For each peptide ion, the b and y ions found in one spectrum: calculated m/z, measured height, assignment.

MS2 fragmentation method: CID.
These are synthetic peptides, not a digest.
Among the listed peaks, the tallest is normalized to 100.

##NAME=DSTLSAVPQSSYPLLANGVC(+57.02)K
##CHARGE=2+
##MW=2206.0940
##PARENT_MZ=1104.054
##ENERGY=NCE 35
# mz, INTENSITY, ion
463.233, 1, y4
567.802, 1, y10^2+
575.267, 6, b6
577.276, 3, y5
611.318, 3, y11^2+
648.313, 4, y6
674.336, 18, b7
761.397, 4, y7
767.390, 9, y14^2+
771.388, 2, b8
816.924, 3, y15^2+
852.443, 3, y16^2+
874.482, 3, y8
895.959, 4, y17^2+
899.447, 3, b9
952.501, 6, y18^2+
971.534, 17, y9
986.479, 3, b10
1003.025, 3, y19^2+
1046.541, 6, y20^2+
1073.511, 23, b11
1134.598, 5, y10
1221.630, 4, y11
1236.574, 7, b12
1308.662, 3, y12
1333.627, 1, b13
1446.711, 2, b14
1533.773, 100, y14
1559.795, 7, b15
1630.832, 5, b16
1632.841, 5, y15
1703.879, 1, y16
1900.965, 2, b19

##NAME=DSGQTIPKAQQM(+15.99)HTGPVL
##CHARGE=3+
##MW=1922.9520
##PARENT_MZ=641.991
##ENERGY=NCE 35
# mz, INTENSITY, ion
203.066, 3, b2
388.146, 9, b4
486.292, 2, y5
489.194, 5, b5
513.755, 2, y9^2+
577.794, 4, b11^2+
602.278, 13, b6
613.322, 3, y11^2+
623.351, 3, y6
661.848, 61, y12^2+
718.390, 36, y13^2+
719.841, 6, b13^2+
768.914, 100, y14^2+
770.387, 22, y7
798.875, 6, b15^2+
832.943, 8, y15^2+
847.402, 2, b16^2+
861.454, 24, y16^2+
896.936, 56, b17^2+
898.445, 11, y8

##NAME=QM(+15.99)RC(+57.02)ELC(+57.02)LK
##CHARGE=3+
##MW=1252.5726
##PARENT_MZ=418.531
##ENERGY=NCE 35
# mz, INTENSITY, ion
147.113, 22, y1
260.197, 11, y2
432.202, 11, b3
489.747, 33, y7^2+
533.312, 100, y4
554.241, 11, b8^2+
563.264, 22, y8^2+
662.354, 11, y5

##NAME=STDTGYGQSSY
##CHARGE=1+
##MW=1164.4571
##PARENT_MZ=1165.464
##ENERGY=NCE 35
# mz, INTENSITY, ion
356.145, 3, y3
405.162, 3, b4
462.183, 1, b5
484.204, 5, y4
541.225, 22, y5
625.246, 28, b6
682.268, 13, b7
704.289, 31, y6
761.310, 53, y7
810.326, 100, b8
862.358, 67, y8
897.358, 75, b9
977.385, 35, y9
984.391, 63, b10
1078.432, 2, y10

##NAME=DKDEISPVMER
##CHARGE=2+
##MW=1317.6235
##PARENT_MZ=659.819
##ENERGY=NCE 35
# mz, INTENSITY, ion
244.129, 7, b2
304.162, 2, y2
359.156, 12, b3
435.202, 6, y3
442.722, 1, b8^2+
488.199, 9, b4
534.270, 2, y4
538.258, 2, y9^2+
572.763, 1, b10^2+
601.283, 28, b5
602.306, 48, y10^2+
631.323, 50, y5
688.315, 10, b6
718.355, 100, y6
831.439, 42, y7
884.436, 3, b8
960.482, 29, y8
1015.477, 2, b9
1075.509, 47, y9
1144.519, 5, b10

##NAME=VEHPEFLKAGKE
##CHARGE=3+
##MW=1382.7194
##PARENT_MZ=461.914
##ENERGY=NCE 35
# mz, INTENSITY, ion
148.060, 2, y1
229.118, 10, b2
266.658, 3, y5^2+
276.155, 1, y2
333.177, 1, y3
366.177, 16, b3
370.174, 1, b6^2+
396.734, 7, y7^2+
404.214, 8, y4
426.716, 2, b7^2+
490.764, 2, b8^2+
509.782, 45, y9^2+
526.282, 2, b9^2+
532.309, 4, y5
554.793, 1, b10^2+
578.311, 100, y10^2+
592.273, 3, b5
618.840, 17, b11^2+
642.833, 12, y11^2+
645.393, 2, y6
739.341, 2, b6
792.461, 3, y7
852.425, 3, b7
921.504, 2, y8
1018.557, 2, y9